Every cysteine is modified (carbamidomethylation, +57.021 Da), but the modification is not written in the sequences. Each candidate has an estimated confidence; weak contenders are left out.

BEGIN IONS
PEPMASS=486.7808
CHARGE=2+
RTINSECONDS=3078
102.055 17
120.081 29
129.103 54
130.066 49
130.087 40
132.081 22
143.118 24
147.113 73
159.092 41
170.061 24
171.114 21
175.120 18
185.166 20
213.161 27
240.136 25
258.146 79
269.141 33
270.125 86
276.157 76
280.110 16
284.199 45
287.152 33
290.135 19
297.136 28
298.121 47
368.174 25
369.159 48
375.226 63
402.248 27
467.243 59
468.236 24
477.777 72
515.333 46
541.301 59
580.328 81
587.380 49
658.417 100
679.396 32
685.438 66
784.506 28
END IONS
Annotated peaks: 147.113 -> y1+ +K, 276.157 -> y2+ +E, 375.226 -> y3+ +V, 587.380 -> y5+ +VL, 658.417 -> y6+ +A, 129.103 -> y1-H2O+, 130.087 -> y1-NH3+, 258.146 -> y2-H2O+, 297.136 -> b2-H2O+, 298.121 -> b2-NH3+, 368.174 -> b3-H2O+, 369.159 -> b3-NH3+, 467.243 -> b4-H2O+, 580.328 -> b5-H2O+, 679.396 -> b6-H2O+, 287.152 -> a2+, 477.777 -> prec-H2O++, 143.118 -> internal-AV-CO, 171.114 -> internal-AV, 185.166 -> internal-VL-CO, 213.161 -> internal-VL, 284.199 -> internal-AVL, 102.055 -> immonium E, 159.092 -> immonium W
Possible sequences: {"QWAVLVEK": 0.99}
Modified residues: none | Elemental formula: C46H73N11O12 | Calculated monoisotopic mass: 971.5440 Da | Share of listed intensity explained: 67% | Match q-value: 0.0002 | Protein: Apolipoprotein E (APOE, Q7M2U7) | Taxon: Zalophus californianus | Measured neutral mass: 971.547 Da | Order not fixed by the main ion series: Q1-W2, V4-L5

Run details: The specimen is from Zalophus californianus. Conditions of this sample: material: cerebrospinal fluid; setting: stranded animals in rehabilitation, collected post-mortem. Proteins were proteolysed with trypsin. MS/MS acquired on Orbitrap Fusion Lumos.